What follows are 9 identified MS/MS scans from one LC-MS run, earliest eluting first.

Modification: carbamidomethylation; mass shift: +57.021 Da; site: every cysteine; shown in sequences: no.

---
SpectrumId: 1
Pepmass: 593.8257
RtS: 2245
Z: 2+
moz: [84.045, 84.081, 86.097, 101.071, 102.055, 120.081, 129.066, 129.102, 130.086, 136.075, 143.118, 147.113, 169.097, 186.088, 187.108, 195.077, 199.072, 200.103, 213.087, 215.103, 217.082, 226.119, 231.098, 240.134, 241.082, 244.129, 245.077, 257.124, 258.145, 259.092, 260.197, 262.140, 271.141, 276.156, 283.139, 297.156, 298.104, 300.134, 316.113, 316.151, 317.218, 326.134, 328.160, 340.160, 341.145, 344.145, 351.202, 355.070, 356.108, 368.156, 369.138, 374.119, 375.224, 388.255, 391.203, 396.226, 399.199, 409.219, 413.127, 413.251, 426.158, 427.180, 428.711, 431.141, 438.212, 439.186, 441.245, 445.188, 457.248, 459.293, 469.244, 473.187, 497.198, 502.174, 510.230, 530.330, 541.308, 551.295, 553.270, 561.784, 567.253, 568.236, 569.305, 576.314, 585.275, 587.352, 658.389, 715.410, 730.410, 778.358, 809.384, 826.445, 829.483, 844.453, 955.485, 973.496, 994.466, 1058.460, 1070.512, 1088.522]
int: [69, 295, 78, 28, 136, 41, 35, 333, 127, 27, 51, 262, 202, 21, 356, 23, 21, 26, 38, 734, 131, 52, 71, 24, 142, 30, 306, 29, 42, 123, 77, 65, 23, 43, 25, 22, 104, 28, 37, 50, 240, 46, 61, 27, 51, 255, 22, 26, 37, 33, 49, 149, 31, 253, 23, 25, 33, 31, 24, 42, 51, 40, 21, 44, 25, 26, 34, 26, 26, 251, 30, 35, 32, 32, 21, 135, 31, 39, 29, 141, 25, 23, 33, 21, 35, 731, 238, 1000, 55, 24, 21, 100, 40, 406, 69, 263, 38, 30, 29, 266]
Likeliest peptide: GGDKVDVNAAIK (very likely, 90%)
Identified fragments: 84.081 = immonium K-NH3, 86.097 = immonium L/I, 129.102 = y1-H2O, 130.086 = y1-NH3, 147.113 = y1, 260.197 = y2, 340.160 = b4-H2O, 341.145 = b4-NH3, 428.711 = b9++, 730.410 = y7, 829.483 = y8
Another precursor seems to contribute: VDEEGAGAAAGLK (2+, m/z 594.30): 215.103 = b2, 317.218 = y3, 344.145 = b3, 388.255 = y4, 459.293 = y5, 473.187 = b4, 530.330 = y6, 587.352 = y7, 658.389 = y8, 715.410 = y9, 844.453 = y10, 973.496 = y11, 1088.522 = y12

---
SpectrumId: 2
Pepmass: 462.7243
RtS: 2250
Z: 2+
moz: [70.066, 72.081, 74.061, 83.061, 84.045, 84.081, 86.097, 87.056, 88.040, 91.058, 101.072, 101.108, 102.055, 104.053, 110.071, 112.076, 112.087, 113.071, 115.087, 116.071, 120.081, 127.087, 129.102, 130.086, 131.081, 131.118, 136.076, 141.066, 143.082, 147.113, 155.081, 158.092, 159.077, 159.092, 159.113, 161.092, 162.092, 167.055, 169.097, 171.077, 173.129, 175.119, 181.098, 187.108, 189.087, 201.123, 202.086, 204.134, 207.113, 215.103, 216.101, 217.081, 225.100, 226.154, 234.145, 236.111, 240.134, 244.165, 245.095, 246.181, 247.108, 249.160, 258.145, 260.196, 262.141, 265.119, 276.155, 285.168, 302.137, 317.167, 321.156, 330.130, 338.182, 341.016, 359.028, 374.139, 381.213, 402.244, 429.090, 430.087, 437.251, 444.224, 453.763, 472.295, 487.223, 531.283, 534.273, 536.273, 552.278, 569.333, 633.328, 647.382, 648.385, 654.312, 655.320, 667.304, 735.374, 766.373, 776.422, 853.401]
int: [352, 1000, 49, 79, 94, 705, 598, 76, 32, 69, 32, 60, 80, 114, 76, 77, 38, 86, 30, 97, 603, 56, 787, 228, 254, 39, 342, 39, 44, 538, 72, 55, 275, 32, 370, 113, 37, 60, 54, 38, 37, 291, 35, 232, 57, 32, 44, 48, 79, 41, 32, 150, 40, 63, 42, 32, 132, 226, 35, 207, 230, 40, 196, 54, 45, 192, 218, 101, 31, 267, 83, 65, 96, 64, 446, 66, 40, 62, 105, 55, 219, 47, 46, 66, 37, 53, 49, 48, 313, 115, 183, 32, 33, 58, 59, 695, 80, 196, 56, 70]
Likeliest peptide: ASVDDVYR (near certain, 99%)
Identified fragments: 72.081 = immonium V, 88.040 = immonium D, 112.087 = immonium R-NH3, 131.081 = a2, 136.076 = immonium Y, 141.066 = b2-H2O, 158.092 = y1-NH3, 159.077 = b2, 175.119 = y1, 240.134 = b3-H2O, 258.145 = b3, 302.137 = int SVD, 321.156 = y2-NH3, 330.130 = int VDD, 338.182 = y2, 437.251 = y3, 552.278 = y4, 667.304 = y5, 766.373 = y6, 853.401 = y7

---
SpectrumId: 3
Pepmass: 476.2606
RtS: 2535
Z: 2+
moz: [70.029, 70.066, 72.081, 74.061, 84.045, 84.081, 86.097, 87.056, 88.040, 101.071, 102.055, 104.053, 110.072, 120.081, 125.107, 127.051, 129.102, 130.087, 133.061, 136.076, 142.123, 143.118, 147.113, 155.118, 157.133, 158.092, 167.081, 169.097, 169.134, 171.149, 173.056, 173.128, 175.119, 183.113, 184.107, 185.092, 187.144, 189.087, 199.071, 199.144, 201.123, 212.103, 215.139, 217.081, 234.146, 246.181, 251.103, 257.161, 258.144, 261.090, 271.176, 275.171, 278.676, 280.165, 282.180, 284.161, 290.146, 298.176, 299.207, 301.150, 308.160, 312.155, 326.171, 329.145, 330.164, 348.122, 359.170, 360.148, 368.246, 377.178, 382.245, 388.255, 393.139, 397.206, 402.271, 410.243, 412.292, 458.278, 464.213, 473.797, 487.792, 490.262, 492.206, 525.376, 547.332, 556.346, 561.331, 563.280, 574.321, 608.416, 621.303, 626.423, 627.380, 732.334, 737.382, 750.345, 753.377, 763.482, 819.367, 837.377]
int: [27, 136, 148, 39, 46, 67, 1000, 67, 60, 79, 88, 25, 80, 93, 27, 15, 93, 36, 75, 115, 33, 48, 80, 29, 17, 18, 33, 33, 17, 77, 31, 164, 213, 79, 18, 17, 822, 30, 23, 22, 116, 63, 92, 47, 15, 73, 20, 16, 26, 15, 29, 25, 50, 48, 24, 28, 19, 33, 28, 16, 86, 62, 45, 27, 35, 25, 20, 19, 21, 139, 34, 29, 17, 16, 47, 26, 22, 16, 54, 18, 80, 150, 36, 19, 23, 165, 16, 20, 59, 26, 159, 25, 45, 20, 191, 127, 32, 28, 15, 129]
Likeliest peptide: TIYGDGVVK (near certain, 98%)
Identified fragments: 72.081 = immonium V, 74.061 = a1, 84.081 = immonium K-NH3, 86.097 = immonium L/I, 88.040 = immonium D, 129.102 = y1-H2O, 130.087 = y1-NH3, 136.076 = immonium Y, 147.113 = y1, 187.144 = a2, 215.139 = b2, 246.181 = y2, 329.145 = int GDGV, 393.139 = int YGDG, 402.271 = y4, 574.321 = y6, 737.382 = y7
Another precursor seems to contribute: LSEMLSDR (2+, m/z 475.73): 175.119 = y1, 201.123 = b2, 290.146 = y2, 330.164 = b3, 377.178 = y3, 490.262 = y4, 621.303 = y5, 750.345 = y6, 837.377 = y7

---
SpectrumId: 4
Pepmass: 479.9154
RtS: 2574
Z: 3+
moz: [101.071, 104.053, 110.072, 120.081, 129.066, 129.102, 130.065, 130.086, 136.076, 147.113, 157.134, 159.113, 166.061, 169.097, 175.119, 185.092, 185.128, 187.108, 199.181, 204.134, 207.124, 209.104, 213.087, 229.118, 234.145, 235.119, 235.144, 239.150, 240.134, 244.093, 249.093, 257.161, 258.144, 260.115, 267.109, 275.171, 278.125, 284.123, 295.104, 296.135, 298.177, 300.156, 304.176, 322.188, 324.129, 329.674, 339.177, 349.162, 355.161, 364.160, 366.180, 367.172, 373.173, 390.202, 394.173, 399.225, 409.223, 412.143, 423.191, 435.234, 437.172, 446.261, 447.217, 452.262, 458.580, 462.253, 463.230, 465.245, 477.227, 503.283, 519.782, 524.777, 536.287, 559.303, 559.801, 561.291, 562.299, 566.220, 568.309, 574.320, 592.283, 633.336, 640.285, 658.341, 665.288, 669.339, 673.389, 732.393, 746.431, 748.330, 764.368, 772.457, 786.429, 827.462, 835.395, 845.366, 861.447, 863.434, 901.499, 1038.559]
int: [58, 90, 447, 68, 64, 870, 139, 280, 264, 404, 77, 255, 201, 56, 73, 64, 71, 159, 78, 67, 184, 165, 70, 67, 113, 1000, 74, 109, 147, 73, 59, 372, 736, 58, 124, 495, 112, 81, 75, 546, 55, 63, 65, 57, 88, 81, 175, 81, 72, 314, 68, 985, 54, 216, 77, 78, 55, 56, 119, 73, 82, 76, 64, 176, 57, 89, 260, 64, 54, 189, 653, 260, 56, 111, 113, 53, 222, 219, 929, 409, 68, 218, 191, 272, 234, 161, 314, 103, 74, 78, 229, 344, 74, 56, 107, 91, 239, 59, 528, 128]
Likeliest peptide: M[Oxidation]EIYVKPDVAEK (very likely, 90%)
Identified fragments: 104.053 = immonium M, 129.102 = y1-H2O, 130.086 = y1-NH3, 136.076 = immonium Y, 147.113 = y1, 213.087 = b2-CH4SO, 249.093 = a2, 258.144 = y2-H2O, 329.674 = y6++, 446.261 = y4, 458.580 = p-CH4SO+++, 561.291 = y5, 658.341 = y6, 786.429 = y7
Another precursor seems to contribute: VSDPHEVVALDQK (3+, m/z 479.58): 187.108 = b2, 275.171 = y2, 503.283 = y4, 574.320 = y5, 665.288 = b6, 673.389 = y6, 772.457 = y7, 901.499 = y8, 1038.559 = y9

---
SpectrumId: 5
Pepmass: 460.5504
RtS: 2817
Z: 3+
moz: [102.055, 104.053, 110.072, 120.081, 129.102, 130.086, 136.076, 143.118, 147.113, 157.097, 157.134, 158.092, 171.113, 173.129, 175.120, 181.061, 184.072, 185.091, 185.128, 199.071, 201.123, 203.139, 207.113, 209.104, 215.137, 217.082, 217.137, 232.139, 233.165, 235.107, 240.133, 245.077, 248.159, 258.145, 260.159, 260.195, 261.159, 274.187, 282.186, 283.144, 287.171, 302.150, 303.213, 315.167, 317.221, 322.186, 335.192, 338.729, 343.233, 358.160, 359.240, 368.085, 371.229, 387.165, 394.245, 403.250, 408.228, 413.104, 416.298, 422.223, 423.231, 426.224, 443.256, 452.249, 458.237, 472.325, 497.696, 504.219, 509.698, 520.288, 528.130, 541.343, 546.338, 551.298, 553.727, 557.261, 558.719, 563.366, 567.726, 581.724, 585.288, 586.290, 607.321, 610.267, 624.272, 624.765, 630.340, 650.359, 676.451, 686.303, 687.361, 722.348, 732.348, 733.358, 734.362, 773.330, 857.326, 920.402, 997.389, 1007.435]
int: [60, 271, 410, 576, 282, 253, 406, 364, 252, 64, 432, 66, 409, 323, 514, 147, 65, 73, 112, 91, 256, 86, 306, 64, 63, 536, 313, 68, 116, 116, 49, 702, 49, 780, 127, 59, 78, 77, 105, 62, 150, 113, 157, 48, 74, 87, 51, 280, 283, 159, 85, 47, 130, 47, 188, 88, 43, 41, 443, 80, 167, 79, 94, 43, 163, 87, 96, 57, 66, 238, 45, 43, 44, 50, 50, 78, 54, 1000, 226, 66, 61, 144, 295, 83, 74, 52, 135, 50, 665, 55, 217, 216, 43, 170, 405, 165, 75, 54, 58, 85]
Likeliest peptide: TTGLSFSEMHNR (near certain, 99%)
Identified fragments: 102.055 = immonium E, 104.053 = immonium M, 110.072 = immonium H, 120.081 = immonium F, 158.092 = y1-NH3, 175.120 = y1, 185.091 = b2-H2O, 387.165 = y6++, 426.224 = y3, 504.219 = y8++, 557.261 = y4, 607.321 = b6, 686.303 = y5, 773.330 = y6, 920.402 = y7, 1007.435 = y8

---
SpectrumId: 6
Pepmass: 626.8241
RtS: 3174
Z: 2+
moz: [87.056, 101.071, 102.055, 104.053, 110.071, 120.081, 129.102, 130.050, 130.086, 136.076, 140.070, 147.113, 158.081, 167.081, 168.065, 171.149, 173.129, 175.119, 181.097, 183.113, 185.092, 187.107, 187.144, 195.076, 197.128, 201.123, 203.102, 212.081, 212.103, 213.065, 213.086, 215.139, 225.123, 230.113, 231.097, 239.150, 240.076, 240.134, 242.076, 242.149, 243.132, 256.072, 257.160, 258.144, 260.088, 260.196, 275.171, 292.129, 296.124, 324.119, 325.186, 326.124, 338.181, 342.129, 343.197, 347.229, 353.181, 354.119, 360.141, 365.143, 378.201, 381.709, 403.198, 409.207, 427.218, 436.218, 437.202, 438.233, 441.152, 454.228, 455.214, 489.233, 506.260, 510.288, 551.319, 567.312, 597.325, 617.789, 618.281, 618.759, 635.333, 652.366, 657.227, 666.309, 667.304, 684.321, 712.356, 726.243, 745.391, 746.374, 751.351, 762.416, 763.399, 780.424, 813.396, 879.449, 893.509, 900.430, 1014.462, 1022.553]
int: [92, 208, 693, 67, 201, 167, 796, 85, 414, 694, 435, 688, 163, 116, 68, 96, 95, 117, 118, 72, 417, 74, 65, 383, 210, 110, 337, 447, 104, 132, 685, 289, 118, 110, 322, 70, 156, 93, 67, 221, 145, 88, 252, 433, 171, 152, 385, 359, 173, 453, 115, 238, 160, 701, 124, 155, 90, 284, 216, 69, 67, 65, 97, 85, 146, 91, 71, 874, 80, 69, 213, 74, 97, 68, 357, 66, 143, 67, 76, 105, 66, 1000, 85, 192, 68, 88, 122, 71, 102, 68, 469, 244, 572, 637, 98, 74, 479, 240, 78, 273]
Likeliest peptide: ETELQTLYQK (near certain, 99%)
Identified fragments: 101.071 = immonium Q, 102.055 = a1, 129.102 = y1-H2O, 130.086 = y1-NH3, 136.076 = immonium Y, 147.113 = y1, 187.144 = int TL-CO, 197.128 = int TL-H2O, 203.102 = a2, 212.103 = int QT-H2O, 213.086 = b2-H2O, 215.139 = int TL, 225.123 = int EL-H2O, 230.113 = int QT, 231.097 = b2, 242.149 = int LQ, 243.132 = int EL, 257.160 = y2-H2O, 258.144 = y2-NH3, 275.171 = y2, 292.129 = int YQ, 325.186 = int LQT-H2O, 342.129 = b3-H2O, 343.197 = int LQT, 360.141 = b3, 378.201 = int TLY, 381.709 = y6-H2O++, 438.233 = y3, 455.214 = b4-H2O, 506.260 = int QTLY, 551.319 = y4, 635.333 = y5-NH3, 652.366 = y5, 684.321 = b6-H2O, 762.416 = y6-H2O, 763.399 = y6-NH3, 780.424 = y6, 893.509 = y7, 1022.553 = y8

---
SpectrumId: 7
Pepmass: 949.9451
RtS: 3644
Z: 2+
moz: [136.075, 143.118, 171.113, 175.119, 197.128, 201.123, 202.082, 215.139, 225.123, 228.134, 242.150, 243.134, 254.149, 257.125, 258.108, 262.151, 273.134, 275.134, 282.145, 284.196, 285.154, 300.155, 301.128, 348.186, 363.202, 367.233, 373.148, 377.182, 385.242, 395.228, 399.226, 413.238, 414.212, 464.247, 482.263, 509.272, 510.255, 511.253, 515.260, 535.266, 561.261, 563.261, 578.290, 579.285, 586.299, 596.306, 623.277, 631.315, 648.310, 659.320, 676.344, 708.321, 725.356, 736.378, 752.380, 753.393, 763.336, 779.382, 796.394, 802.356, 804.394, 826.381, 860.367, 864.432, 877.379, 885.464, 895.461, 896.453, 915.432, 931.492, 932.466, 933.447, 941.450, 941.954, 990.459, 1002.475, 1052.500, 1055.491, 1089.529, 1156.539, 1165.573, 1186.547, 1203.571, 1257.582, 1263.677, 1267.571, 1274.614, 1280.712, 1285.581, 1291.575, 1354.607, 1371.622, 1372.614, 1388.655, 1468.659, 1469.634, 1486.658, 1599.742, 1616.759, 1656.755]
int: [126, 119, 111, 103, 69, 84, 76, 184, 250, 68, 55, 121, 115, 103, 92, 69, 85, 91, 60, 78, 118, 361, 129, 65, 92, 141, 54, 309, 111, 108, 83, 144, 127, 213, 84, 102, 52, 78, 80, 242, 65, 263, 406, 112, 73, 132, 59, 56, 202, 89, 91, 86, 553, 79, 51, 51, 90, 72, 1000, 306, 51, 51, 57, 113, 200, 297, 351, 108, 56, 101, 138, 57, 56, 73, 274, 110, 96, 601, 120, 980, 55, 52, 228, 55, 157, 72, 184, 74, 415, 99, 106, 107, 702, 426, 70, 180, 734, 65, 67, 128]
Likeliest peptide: ELGLNSETCVAFNTTSR (near certain, 99%)
Identified fragments: 175.119 = y1, 202.082 = int NS, 215.139 = a2, 225.123 = b2-H2O, 228.134 = int LN, 243.134 = b2, 262.151 = y2, 282.145 = b3-H2O, 285.154 = int GLN, 300.155 = b3, 363.202 = y3, 385.242 = a4, 395.228 = b4-H2O, 413.238 = b4, 464.247 = y4, 509.272 = b5-H2O, 510.255 = b5-NH3, 561.261 = y5-NH3, 578.290 = y5, 596.306 = b6-H2O, 725.356 = y6, 796.394 = y7, 895.461 = y8, 1055.491 = y9, 1156.539 = y10, 1267.571 = y11-H2O, 1285.581 = y11, 1354.607 = y12-H2O, 1372.614 = y12, 1468.659 = y13-H2O, 1469.634 = y13-NH3, 1486.658 = y13, 1599.742 = y14, 1656.755 = y15
Another precursor seems to contribute: IGIEVNANVLNDHYNSK (2+, m/z 950.48): 171.113 = b2, 284.196 = b3, 348.186 = y3, 511.253 = y4, 648.310 = y5, 763.336 = y6, 877.379 = y7, 990.459 = y8, 1089.529 = y9, 1203.571 = y10, 1274.614 = y11, 1388.655 = y12, 1616.759 = y14

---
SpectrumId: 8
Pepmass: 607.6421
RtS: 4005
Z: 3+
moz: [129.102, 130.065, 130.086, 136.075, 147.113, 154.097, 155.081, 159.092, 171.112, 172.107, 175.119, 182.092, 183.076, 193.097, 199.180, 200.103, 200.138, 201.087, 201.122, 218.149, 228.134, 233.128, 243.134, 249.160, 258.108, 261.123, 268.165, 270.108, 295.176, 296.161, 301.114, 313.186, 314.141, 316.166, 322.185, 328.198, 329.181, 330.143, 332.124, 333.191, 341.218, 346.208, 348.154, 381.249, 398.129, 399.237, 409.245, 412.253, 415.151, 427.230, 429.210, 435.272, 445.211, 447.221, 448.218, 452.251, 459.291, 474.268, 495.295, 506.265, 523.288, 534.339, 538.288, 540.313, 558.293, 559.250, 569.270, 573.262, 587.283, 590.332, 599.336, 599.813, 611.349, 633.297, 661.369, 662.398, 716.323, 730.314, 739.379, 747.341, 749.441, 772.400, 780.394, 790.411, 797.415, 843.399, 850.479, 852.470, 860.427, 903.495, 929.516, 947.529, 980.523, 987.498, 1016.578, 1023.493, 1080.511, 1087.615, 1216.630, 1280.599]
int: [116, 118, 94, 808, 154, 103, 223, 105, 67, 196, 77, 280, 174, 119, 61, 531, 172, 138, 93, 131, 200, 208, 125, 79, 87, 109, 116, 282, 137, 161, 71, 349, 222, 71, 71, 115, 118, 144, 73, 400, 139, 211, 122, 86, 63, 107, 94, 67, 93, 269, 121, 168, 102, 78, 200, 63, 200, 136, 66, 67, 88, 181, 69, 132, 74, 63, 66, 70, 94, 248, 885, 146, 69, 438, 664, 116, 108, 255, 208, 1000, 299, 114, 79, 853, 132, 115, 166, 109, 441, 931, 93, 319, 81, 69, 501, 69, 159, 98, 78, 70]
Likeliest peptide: GTPYSVPGDPTSQVLFR (near certain, 99%)
Identified fragments: 136.075 = immonium Y, 175.119 = y1, 228.134 = a3, 322.185 = y2, 435.272 = y3, 474.268 = y8++, 534.339 = y4, 587.283 = b6-H2O, 599.813 = y11-H2O++, 662.398 = y5, 850.479 = y7, 929.516 = y8-H2O, 947.529 = y8, 1216.630 = y11
Another precursor seems to contribute: AQNLIAEGYINGQDWK (3+, m/z 607.30): 147.113 = y1, 200.103 = b2, 333.191 = y2, 427.230 = b4, 448.218 = y3, 540.313 = b5, 611.349 = b6, 633.297 = y5, 747.341 = y6, 797.415 = b8, 860.427 = y7, 1023.493 = y8, 1080.511 = y9

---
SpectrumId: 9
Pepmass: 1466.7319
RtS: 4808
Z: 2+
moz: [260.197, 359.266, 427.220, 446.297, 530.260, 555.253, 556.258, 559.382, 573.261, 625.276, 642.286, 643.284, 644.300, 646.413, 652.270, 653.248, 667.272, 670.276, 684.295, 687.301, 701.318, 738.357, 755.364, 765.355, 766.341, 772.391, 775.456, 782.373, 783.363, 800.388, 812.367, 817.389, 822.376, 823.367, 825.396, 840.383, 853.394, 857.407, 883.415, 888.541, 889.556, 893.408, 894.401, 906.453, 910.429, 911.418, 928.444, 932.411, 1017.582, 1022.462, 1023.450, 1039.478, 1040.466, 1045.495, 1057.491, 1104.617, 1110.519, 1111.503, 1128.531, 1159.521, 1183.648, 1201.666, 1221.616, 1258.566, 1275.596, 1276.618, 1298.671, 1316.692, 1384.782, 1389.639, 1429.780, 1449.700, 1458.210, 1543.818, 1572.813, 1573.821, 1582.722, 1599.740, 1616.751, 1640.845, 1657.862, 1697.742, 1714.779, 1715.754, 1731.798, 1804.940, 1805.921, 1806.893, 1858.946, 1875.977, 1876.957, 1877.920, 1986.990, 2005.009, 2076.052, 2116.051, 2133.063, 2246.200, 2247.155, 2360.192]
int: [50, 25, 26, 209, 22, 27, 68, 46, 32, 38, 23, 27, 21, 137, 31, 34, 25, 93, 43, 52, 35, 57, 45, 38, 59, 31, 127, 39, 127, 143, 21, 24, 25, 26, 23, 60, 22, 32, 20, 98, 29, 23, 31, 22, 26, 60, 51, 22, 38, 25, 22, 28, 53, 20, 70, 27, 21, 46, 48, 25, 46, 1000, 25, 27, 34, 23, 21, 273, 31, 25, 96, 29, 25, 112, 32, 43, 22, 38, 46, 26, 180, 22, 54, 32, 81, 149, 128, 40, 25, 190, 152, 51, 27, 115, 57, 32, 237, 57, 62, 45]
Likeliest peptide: VGNSSQNLGAEAFNNLDPSEIESISVLK (near certain, 98%)
Identified fragments: 260.197 = y2, 359.266 = y3, 427.220 = int PSEI, 446.297 = y4, 555.253 = b6-H2O, 556.258 = int PSEIE, 559.382 = y5, 573.261 = b6, 646.413 = y6, 670.276 = b7-NH3, 687.301 = b7, 772.391 = a8, 775.456 = y7, 782.373 = b8-H2O, 783.363 = b8-NH3, 800.388 = b8, 840.383 = b9-NH3, 857.407 = b9, 888.541 = y8, 910.429 = b10-H2O, 911.418 = b10-NH3, 928.444 = b10, 1017.582 = y9, 1039.478 = b11-H2O, 1040.466 = b11-NH3, 1057.491 = b11, 1104.617 = y10, 1110.519 = b12-H2O, 1111.503 = b12-NH3, 1128.531 = b12, 1183.648 = y11-H2O, 1201.666 = y11, 1258.566 = b13-NH3, 1275.596 = b13, 1298.671 = y12-H2O, 1316.692 = y12, 1389.639 = b14, 1429.780 = y13, 1458.210 = p-NH3++, 1543.818 = y14, 1599.740 = b16-NH3, 1616.751 = b16, 1640.845 = y15-NH3, 1657.862 = y15, 1714.779 = b17-NH3, 1731.798 = b17, 1804.940 = y16, 1858.946 = y17-NH3, 1875.977 = y17, 1986.990 = y18-H2O, 2005.009 = y18, 2076.052 = y19, 2116.051 = y20-NH3, 2133.063 = y20, 2360.192 = y22

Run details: The material is from Segatella baroniae B14. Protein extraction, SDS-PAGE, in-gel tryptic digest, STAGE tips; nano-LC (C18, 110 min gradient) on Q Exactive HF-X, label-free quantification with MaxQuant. Sample conditions: strain: B14; material: cells; medium: M2-B. The protein sample was treated with trypsin for digestion. Spectra were acquired by HCD fragmentation.